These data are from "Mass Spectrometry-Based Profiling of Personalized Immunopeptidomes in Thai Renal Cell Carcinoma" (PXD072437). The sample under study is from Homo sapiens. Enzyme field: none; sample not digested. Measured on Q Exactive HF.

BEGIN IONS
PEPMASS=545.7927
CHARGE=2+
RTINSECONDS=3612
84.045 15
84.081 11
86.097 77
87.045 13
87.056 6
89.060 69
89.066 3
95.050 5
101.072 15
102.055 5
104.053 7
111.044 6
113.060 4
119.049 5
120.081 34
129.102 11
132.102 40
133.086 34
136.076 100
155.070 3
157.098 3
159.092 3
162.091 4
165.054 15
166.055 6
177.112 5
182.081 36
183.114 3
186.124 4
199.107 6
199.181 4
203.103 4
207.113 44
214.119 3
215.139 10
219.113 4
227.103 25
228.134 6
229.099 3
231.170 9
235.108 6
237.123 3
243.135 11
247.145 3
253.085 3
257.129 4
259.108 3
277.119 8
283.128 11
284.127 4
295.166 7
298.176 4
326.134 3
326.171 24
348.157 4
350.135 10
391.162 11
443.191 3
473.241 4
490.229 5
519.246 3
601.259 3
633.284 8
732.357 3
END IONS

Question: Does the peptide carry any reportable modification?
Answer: No modifications to list.

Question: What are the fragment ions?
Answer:
132.10 y1
231.17 y2
243.14 b2
519.25 b4
633.28 b5
732.36 b6
215.14 a2
391.16 int FEN
490.23 int FENV
84.05 immonium E-18
86.10 immonium L/I
87.06 immonium N
101.07 immonium Q
102.06 immonium E
120.08 immonium F

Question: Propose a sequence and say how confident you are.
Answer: LEFENVQVL
P(correct): 0.98

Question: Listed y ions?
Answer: y1 and y2.

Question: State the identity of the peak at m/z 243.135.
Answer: The signal at m/z 243.135 is annotated b2: the first 2 residues (LE), charge 1+.

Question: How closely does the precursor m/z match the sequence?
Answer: We calculate m/z 545.7926, so the error is +0.2 ppm.